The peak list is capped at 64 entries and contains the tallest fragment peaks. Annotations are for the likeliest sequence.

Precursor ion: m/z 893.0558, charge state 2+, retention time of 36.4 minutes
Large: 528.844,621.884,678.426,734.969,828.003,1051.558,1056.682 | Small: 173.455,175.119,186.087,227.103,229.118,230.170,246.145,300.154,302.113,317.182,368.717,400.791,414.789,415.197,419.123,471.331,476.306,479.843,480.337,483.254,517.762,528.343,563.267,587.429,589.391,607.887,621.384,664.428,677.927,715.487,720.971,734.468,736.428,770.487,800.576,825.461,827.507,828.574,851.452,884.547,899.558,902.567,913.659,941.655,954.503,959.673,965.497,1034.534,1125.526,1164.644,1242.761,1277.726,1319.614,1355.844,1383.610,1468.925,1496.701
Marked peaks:
246.145 y2 +NL
317.182 y3 +A
587.429 b1 +[TMT6plex]-K[TMT6plex]
715.487 b2 +Q
828.574 b3 +L
941.655 b4 +L
1056.682 b5 +D
528.844 b5(2+)
1242.761 b6 +W
621.884 b6(2+)
1355.844 b7 +L
678.426 b7(2+)
1468.925 b8 +L
734.969 b8(2+)
770.487 b9(2+) +A
827.507 b10(2+) +N
229.118 y2-NH3
300.154 y3-NH3
800.576 a3
913.659 a4
884.547 parent-NH3(2+)
186.087 internal AN
302.113 internal DW
415.197 internal LDW
230.170 cleaved tag
Putative peptide: [TMT6plex]-K[TMT6plex]QLLDWLLANL
Chance of being right: 0.99
Other contenders: none close
Mods: a TMT 6/10/11-plex tag on the N-terminus and a TMT 6/10/11-plex tag on K1
Precursor mass error: +0.3 ppm
Bond coverage: 10 of 10
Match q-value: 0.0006
Protein's organism: Homo sapiens
Neutral mass: 1784.097 Da
Order not fixed by the main ion series: none

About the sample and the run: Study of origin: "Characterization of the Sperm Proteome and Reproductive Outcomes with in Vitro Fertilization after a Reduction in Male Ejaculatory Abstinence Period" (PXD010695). The sample under study is from Homo sapiens. Sample details: material: sperm from semen; clinical group: normal. For digestion, trypsin was used. Recorded with HCD fragmentation (instrument: Orbitrap Fusion).